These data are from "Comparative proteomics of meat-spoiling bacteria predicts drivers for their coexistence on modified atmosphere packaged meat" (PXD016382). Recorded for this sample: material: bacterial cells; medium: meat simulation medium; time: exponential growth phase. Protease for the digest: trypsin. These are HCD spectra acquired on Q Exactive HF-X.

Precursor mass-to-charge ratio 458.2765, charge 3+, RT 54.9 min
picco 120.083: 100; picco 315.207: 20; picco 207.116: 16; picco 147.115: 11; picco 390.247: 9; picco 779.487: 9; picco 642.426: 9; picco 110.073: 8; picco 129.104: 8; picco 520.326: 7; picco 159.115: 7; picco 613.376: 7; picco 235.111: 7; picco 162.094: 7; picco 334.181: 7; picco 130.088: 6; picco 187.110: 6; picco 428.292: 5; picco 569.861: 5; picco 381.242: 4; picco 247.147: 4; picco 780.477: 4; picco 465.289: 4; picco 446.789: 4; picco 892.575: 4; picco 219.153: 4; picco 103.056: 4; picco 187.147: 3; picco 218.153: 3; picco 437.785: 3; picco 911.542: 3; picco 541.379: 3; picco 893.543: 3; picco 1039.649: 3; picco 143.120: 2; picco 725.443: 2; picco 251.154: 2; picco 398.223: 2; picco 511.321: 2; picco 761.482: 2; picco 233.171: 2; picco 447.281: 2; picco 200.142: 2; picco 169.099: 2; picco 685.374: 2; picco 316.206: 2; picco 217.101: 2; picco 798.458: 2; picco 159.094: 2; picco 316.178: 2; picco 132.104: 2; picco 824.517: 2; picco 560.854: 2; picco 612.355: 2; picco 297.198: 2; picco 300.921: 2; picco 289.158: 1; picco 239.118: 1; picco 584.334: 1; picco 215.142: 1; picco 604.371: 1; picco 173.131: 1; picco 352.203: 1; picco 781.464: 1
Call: FSVFLHTILPAK
Confidence: 99%
Molecular formula: C68H105N15O15; Monoisotopic mass: 1371.7915 Da; Precursor mass error: +11.8 ppm; Share of listed intensity explained: 86%; Bonds covered: 11 of 11; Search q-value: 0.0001
Peak labels: 110.073 [imm H]; 120.083 [imm F]; 129.104 [y1-H2O]; 130.088 [y1-NH3]; 147.115 [y1]; 159.115 [int SV-CO]; 169.099 [int PA]; 187.110 [int SV]; 187.147 [int TI-CO]; 200.142 [y2-H2O]; 207.116 [a2]; 215.142 [int TI]; 217.101 [b2-H2O]; 218.153 [y2]; 219.153 [int VF-CO]; 235.111 [b2]; 239.118 [int HT]; 247.147 [int VF]; 251.154 [int LH]; 297.198 [y3-H2O]; 315.207 [y3]; 334.181 [b3]; 352.203 [int LHT]; 381.242 [y7-H2O 2+]; 390.247 [y7 2+]; 398.223 [int FLH]; 428.292 [y4]; 437.785 [y8-H2O 2+]; 446.789 [y8 2+]; 465.289 [int LHTI]; 511.321 [y9-H2O 2+]; 520.326 [y9 2+]; 541.379 [y5]; 560.854 [y10-H2O 2+]; 569.861 [y10 2+]; 604.371 [y11-H2O 2+]; 613.376 [y11 2+]; 642.426 [y6]; 761.482 [y7-H2O]; 779.487 [y7]; 892.575 [y8]; 1039.649 [y9]